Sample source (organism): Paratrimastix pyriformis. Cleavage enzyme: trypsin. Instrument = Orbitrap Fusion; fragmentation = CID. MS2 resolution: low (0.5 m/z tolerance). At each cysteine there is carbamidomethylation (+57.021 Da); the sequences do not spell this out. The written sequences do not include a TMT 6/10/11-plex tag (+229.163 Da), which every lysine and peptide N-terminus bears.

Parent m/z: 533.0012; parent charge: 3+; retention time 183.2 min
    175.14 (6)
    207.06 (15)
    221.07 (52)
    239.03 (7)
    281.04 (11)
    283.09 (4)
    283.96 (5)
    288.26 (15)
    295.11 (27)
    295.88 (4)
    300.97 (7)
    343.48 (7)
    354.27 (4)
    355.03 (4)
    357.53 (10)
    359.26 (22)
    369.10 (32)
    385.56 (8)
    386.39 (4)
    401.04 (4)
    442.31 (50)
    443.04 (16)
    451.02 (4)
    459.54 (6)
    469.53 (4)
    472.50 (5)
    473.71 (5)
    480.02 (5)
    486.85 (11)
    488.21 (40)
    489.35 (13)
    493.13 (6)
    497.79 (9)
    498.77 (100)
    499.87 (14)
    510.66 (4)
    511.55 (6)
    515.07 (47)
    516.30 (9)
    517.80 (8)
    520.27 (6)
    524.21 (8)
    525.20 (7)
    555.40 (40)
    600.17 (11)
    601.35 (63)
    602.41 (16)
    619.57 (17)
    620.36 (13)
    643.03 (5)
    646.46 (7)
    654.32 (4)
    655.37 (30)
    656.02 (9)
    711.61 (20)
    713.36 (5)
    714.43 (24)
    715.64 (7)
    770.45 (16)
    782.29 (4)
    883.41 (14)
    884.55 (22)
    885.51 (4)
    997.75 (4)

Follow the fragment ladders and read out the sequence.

The uncharged mass of the precursor at m/z 533.0012 (3+) is 1595.982 Da.

Here is the y series, read from the C-terminus and starting from water plus a proton (19.018):
y1 175.14: +156.12 = R
y2 288.26: +113.12 = L/I
y3 359.26: +71.00 = A
y4 488.21: +128.95 = E
y5 601.35: +113.14 = L/I
y6 714.43: +113.08 = L/I
y8 884.55: +170.12 = a gap, perhaps A + V, or G + L/I
y9 997.75: +113.20 = L/I
Last y -> MH+ (whole peptide): 599.24 = unidentified residues

b ions: N-terminus first, starting mass one proton (1.007):
b? 713.36: +712.35 = unidentified residues
b? 770.45: +57.09 = G
b? 883.41: +112.96 = L/I

These steps get as far as (599.24 Da)LGLLLEALR, leaving the gaps open. Any L could be I.

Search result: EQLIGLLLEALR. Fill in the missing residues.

Gap 599.24 -> [TMT6plex]-EQL (599.348)
Total: 1595.981 Da calculated, 1595.982 Da from the precursor.

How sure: firm, 99%
Fragment matches:
175.14 y1
288.26 y2
357.53 y6^2 or b4^2
359.26 y3
442.31 b6^2
443.04 y8^2
488.21 y4
489.35 y4 iso1
498.77 b7^2
555.40 b8^2
601.35 y5
602.41 y5 iso1
646.46 b10-H2O^2
655.37 b10^2
713.36 b4
714.43 y6
770.45 b5
883.41 b6
884.55 y8
885.51 y8 iso1
997.75 y9